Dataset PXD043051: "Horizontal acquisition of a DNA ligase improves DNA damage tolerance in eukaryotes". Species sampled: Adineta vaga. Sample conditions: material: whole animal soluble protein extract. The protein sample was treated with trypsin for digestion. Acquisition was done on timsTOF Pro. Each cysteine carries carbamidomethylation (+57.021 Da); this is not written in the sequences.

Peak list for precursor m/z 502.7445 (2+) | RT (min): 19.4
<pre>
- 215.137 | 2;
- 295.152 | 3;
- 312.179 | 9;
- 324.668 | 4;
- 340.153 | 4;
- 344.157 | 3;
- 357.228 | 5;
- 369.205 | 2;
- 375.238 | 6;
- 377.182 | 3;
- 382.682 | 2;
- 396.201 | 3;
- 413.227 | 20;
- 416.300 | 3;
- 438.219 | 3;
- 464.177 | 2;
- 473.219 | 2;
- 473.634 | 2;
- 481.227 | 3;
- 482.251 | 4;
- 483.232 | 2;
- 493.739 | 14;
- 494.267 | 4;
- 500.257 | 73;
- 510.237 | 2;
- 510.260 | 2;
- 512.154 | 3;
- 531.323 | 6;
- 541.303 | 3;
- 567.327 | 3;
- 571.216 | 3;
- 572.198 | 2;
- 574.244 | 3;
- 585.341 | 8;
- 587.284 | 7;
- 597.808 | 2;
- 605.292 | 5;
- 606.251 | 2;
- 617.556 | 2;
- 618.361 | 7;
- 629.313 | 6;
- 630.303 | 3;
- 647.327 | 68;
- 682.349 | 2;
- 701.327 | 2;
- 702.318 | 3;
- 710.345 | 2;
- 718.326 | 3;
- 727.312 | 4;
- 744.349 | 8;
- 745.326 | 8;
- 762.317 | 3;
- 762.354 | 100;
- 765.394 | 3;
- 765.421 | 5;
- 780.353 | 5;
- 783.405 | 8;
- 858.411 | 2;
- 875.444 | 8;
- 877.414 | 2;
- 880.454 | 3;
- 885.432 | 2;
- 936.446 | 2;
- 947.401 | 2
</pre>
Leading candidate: ELDFSTHR
Reliability: firm, 99%
Mods: none; Elemental formula: C43H65N13O15; Calculated mass: 1003.4723 Da; Cleavages seen: 6 of 7; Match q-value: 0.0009; Residues the ladder does not order: H7-R8
Peak labels:
y(6)+: 762.35
y(4)+: 500.26
y(5)+: 647.33
y(3)+: 413.23
prec-H2O++: 493.74
y(2)+: 312.18
y(6)-NH3+: 745.33
y(6)-H2O+: 744.35
y(7)+: 875.44
y(5)-H2O+: 629.31
y(4)-H2O+: 482.25
b(3)-H2O+: 340.15
y(2)-NH3+: 295.15
y(7)++: 438.22
y(3)-NH3+: 396.20
b(5)-H2O+: 574.24
y(5)-NH3+: 630.30
y(7)-NH3+: 858.41
y(4)-NH3+: 483.23
int FSTH: 473.22
a(2)+: 215.14